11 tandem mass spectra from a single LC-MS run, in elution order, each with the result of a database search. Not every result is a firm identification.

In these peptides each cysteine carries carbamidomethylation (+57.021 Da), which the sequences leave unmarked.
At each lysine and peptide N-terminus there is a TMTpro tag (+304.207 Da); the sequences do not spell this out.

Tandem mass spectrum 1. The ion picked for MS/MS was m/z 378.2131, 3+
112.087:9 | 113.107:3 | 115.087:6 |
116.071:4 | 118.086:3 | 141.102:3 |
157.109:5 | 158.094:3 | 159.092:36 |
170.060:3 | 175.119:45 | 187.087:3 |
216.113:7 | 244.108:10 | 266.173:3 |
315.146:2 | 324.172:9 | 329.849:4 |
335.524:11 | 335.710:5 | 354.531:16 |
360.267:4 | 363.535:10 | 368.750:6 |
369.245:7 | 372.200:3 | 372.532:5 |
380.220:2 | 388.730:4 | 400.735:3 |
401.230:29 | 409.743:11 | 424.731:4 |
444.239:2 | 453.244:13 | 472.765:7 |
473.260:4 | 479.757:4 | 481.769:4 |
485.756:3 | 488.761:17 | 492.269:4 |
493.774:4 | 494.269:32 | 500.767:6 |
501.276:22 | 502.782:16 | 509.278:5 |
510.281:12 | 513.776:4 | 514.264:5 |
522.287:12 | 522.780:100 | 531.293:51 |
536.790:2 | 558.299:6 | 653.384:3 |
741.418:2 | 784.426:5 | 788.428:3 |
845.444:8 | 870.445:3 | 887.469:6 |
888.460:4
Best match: no confident match

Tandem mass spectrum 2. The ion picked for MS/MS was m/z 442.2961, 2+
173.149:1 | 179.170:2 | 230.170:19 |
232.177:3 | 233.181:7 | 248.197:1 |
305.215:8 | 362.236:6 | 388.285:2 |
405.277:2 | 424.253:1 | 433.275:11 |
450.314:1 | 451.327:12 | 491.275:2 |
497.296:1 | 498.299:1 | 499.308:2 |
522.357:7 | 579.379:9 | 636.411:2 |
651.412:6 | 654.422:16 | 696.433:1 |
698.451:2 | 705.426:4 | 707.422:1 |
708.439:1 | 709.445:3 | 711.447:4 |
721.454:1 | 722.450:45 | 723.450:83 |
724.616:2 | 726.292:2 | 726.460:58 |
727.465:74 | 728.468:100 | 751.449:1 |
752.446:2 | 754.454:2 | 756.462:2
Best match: no reliable match

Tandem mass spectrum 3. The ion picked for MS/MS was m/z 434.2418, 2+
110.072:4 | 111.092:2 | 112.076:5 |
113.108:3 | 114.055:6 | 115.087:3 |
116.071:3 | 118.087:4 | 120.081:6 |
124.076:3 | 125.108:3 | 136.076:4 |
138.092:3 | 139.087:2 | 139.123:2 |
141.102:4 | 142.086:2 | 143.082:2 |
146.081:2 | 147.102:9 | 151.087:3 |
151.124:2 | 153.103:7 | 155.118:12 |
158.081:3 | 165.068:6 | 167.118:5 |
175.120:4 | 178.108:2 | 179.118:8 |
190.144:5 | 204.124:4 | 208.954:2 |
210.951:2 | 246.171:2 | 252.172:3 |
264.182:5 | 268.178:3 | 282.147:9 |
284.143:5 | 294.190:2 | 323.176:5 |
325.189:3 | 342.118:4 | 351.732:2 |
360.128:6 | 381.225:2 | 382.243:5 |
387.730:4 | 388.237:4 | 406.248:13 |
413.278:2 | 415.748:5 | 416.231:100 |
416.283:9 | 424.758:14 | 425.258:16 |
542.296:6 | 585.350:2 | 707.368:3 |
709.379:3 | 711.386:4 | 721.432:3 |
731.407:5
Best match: no confident match

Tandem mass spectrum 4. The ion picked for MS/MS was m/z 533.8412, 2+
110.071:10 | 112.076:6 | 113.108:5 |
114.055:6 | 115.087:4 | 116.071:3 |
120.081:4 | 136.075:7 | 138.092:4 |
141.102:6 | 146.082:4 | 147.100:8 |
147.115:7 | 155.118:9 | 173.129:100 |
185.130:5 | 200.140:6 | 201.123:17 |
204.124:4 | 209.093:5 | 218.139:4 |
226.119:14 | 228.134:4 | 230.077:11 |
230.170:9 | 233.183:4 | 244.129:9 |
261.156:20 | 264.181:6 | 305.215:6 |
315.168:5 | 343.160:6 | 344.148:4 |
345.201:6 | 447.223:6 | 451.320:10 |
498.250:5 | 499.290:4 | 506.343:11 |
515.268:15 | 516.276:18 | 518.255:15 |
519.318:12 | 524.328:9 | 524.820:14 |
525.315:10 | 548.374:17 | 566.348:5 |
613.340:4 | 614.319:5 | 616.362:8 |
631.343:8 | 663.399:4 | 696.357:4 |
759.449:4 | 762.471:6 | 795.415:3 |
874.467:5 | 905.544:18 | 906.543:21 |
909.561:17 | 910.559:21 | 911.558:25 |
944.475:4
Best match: none found

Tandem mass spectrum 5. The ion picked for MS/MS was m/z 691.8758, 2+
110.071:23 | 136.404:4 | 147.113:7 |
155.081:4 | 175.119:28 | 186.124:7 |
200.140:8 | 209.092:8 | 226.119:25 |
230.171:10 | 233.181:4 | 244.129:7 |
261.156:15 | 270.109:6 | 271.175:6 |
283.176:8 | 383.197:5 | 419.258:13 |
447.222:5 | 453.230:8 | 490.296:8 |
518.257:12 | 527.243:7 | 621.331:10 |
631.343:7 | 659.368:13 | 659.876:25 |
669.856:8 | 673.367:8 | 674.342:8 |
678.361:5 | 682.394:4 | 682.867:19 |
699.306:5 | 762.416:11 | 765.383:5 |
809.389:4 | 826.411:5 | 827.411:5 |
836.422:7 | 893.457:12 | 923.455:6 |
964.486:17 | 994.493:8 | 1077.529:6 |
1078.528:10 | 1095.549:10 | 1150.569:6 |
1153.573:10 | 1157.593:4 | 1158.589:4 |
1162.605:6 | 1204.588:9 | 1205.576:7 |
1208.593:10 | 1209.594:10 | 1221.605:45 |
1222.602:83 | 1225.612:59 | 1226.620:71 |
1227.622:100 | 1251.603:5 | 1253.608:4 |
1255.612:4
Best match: NAMGSASATIR - high
Chemical formula: C50[13C]7H100N16[15N]2O19S; Explained intensity: 23%; Backbone bonds with an ion: 10 of 10; Order not fixed by the main ion series: none
Peak annotations:
110.071:23 ? | 136.404:4 ? | 147.113:7 ? |
155.081:4 ? | 175.119:28 y1 | 186.124:7 ? |
200.140:8 ? | 209.092:8 ? | 226.119:25 ? |
230.171:10 ? | 233.181:4 ? | 244.129:7 ? |
261.156:15 ? | 270.109:6 ? | 271.175:6 y2-NH3 |
283.176:8 ? | 383.197:5 ? | 419.258:13 b1 |
447.222:5 y9++ | 453.230:8 ? | 490.296:8 b2 |
518.257:12 ? | 527.243:7 ? | 621.331:10 b3 |
631.343:7 ? | 659.368:13 ? | 659.876:25 ? |
669.856:8 ? | 673.367:8 ? | 674.342:8 ? |
678.361:5 b4 | 682.394:4 ? | 682.867:19 p-H2O++ |
699.306:5 ? | 762.416:11 y8 | 765.383:5 b5 |
809.389:4 ? | 826.411:5 ? | 827.411:5 ? |
836.422:7 b6 | 893.457:12 y9 | 923.455:6 b7 |
964.486:17 y10 | 994.493:8 b8 | 1077.529:6 b9-H2O |
1078.528:10 b9-NH3 | 1095.549:10 b9 | 1150.569:6 ? |
1153.573:10 ? | 1157.593:4 ? | 1158.589:4 ? |
1162.605:6 ? | 1204.588:9 ? | 1205.576:7 ? |
1208.593:10 b10 | 1209.594:10 b10 13C | 1221.605:45 ? |
1222.602:83 ? | 1225.612:59 ? | 1226.620:71 ? |
1227.622:100 ? | 1251.603:5 ? | 1253.608:4 ? |
1255.612:4 ?

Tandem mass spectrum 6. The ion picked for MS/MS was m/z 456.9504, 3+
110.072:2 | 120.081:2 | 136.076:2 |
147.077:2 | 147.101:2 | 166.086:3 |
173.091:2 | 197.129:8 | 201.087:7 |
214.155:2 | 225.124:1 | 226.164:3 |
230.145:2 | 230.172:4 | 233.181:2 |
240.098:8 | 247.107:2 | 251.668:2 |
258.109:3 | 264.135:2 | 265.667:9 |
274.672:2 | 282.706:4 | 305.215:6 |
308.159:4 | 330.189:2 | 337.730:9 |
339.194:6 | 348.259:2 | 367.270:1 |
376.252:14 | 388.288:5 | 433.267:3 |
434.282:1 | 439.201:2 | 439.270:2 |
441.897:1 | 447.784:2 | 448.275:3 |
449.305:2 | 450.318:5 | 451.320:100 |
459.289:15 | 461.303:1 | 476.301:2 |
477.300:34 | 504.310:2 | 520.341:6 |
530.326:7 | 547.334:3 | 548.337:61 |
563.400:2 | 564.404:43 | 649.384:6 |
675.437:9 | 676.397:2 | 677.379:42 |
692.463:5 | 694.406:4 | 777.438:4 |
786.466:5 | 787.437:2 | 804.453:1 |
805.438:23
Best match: GNESLLK - very low; else AVSDQLK - very low
The fragments do not clearly separate these candidates.
Peak annotations under the best match:
110.072:2 ? | 120.081:2 ? | 136.076:2 ? |
147.077:2 ? | 147.101:2 ? | 166.086:3 ? |
173.091:2 ? | 197.129:8 ? | 201.087:7 ? |
214.155:2 ? | 225.124:1 ? | 226.164:3 y1++ |
230.145:2 ? | 230.172:4 ? | 233.181:2 ? |
240.098:8 ? | 247.107:2 ? | 251.668:2 ? |
258.109:3 ? | 264.135:2 ? | 265.667:9 ? |
274.672:2 ? | 282.706:4 y2++ | 305.215:6 intact tag |
308.159:4 ? | 330.189:2 ? | 337.730:9 ? |
339.194:6 ? | 348.259:2 ? | 367.270:1 ? |
376.252:14 ? | 388.288:5 ? | 433.267:3 ? |
434.282:1 ? | 439.201:2 ? | 439.270:2 ? |
441.897:1 ? | 447.784:2 ? | 448.275:3 ? |
449.305:2 ? | 450.318:5 ? | 451.320:100 y1 |
459.289:15 ? | 461.303:1 ? | 476.301:2 ? |
477.300:34 ? | 504.310:2 y6++ | 520.341:6 ? |
530.326:7 ? | 547.334:3 ? | 548.337:61 ? |
563.400:2 ? | 564.404:43 y2 | 649.384:6 ? |
675.437:9 ? | 676.397:2 ? | 677.379:42 ? |
692.463:5 ? | 694.406:4 ? | 777.438:4 a5 |
786.466:5 ? | 787.437:2 ? | 804.453:1 ? |
805.438:23 b5

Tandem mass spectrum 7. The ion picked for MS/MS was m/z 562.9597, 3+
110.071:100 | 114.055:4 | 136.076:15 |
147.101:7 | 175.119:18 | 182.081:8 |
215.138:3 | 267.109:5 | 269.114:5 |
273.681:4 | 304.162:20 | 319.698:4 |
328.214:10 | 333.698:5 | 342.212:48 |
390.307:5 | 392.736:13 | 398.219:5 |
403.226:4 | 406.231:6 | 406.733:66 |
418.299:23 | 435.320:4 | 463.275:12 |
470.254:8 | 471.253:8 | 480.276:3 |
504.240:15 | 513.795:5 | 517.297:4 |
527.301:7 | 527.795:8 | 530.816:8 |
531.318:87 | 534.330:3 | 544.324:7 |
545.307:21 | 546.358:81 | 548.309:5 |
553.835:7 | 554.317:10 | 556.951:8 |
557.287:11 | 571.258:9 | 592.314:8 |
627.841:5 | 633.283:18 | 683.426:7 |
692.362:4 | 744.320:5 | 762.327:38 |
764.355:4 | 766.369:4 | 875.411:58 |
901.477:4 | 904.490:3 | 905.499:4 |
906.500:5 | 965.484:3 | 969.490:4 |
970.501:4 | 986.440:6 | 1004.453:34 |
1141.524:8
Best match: LQHELEEAEER - low; else IQHELEEAEER - low
The I/L forms fit the peaks equally well.
Peak annotations under the best match:
110.071:100 imm(H) | 114.055:4 ? | 136.076:15 ? |
147.101:7 ? | 175.119:18 y1 | 182.081:8 ? |
215.138:3 ? | 267.109:5 internal-HE | 269.114:5 ? |
273.681:4 ? | 304.162:20 y2 | 319.698:4 ? |
328.214:10 ? | 333.698:5 b3-NH3++ | 342.212:48 b3++ |
390.307:5 a1 | 392.736:13 ? | 398.219:5 b4-NH3++ |
403.226:4 ? | 406.231:6 ? | 406.733:66 b4++ |
418.299:23 b1 | 435.320:4 ? | 463.275:12 b5++ |
470.254:8 ? | 471.253:8 ? | 480.276:3 ? |
504.240:15 y4 | 513.795:5 ? | 517.297:4 ? |
527.301:7 ? | 527.795:8 b6++ | 530.816:8 ? |
531.318:87 ? | 534.330:3 ? | 544.324:7 ? |
545.307:21 ? | 546.358:81 b2 | 548.309:5 ? |
553.835:7 ? | 554.317:10 ? | 556.951:8 p-H2O+++ |
557.287:11 p-NH3+++ | 571.258:9 y9++ | 592.314:8 b7++ |
627.841:5 b8++ | 633.283:18 y5 | 683.426:7 ? |
692.362:4 b9++ | 744.320:5 y6-H2O | 762.327:38 y6 |
764.355:4 ? | 766.369:4 ? | 875.411:58 y7 |
901.477:4 ? | 904.490:3 ? | 905.499:4 ? |
906.500:5 ? | 965.484:3 ? | 969.490:4 ? |
970.501:4 ? | 986.440:6 y8-H2O | 1004.453:34 y8 |
1141.524:8 y9

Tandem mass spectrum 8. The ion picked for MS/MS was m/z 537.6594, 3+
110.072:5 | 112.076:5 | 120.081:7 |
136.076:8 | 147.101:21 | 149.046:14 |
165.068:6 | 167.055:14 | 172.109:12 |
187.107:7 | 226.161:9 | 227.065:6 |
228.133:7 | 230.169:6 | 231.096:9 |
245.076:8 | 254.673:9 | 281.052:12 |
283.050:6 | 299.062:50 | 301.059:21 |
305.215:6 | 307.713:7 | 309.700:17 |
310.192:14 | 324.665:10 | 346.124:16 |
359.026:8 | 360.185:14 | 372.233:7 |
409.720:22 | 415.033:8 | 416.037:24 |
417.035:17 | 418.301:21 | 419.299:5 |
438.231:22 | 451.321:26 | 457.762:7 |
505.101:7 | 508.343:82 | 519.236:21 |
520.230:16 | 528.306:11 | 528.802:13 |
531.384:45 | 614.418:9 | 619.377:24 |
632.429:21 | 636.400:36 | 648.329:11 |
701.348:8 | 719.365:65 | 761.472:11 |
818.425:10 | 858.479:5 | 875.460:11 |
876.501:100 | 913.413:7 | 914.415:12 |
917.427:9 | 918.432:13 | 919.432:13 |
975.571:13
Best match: no reliable match

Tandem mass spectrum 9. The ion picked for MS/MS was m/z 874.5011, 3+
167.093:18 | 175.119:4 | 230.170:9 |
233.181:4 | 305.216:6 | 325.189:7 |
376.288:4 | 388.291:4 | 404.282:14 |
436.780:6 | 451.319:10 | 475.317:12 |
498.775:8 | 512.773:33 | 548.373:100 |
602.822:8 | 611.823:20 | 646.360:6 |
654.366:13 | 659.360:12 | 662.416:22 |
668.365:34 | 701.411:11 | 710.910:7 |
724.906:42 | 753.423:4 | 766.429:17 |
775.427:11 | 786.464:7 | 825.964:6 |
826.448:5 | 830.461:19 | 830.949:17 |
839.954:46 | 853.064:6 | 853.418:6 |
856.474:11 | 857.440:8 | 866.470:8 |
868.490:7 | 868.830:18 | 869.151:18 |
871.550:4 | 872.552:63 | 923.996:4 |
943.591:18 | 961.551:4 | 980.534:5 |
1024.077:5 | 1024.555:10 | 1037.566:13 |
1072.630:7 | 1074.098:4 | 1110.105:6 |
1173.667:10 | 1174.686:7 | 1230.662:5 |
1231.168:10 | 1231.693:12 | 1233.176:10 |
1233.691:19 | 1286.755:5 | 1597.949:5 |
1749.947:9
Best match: unknown

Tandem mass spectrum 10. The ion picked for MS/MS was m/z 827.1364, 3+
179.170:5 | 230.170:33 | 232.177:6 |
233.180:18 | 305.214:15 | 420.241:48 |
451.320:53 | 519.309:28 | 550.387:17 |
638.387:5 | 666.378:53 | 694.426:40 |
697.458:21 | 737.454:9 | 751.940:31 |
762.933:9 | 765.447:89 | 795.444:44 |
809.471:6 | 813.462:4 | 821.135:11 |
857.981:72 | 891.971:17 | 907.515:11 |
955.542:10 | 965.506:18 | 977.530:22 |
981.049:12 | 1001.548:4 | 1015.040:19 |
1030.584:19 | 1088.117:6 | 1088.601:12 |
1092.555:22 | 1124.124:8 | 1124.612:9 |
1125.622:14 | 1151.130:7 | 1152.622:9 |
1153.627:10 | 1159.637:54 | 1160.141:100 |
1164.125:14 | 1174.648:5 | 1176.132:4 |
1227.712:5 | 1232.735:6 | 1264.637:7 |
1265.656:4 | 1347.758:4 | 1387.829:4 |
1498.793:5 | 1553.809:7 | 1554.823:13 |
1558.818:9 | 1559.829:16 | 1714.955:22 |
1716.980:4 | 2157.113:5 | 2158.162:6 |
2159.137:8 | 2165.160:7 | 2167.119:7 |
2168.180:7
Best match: none found

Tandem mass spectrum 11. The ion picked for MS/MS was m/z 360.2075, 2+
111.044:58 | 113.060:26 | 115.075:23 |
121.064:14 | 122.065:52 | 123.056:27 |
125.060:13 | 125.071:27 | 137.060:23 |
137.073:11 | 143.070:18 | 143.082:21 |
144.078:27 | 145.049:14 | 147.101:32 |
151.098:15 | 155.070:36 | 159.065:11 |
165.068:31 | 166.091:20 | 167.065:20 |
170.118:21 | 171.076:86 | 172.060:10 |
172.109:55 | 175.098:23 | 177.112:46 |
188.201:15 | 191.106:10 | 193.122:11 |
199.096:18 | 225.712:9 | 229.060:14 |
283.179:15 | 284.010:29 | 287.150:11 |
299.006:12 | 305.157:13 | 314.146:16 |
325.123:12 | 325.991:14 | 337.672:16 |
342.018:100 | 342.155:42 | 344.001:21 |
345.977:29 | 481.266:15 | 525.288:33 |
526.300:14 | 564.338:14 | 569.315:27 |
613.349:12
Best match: not identified

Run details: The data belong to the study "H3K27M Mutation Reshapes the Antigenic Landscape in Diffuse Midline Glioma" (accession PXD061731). The sample originates from Homo sapiens. The study asks how the H3K27M histone mutation shapes HLA class I peptide presentation in paediatric diffuse midline glioma. Patient-derived H3K27M-mutant cell lines and isogenic lines with the mutant allele knocked out were profiled by immunopeptidomics, basal and after IFN-gamma stimulation. This subset holds the untreated BT245 parental and knockout samples, each as two acetonitrile fraction pools. Recorded for this sample: strain: BT245; material: cells; genotype: H3K27M mutant (parental); health: diffuse midline glioma, H3K27-altered; treatment: untreated; medium: tumour stem medium; extract: HLA class I immunoprecipitation (W6/32). For digestion, trypsin was used. Fragmentation was carried out by HCD, with Orbitrap Exploris 480 as the instrument.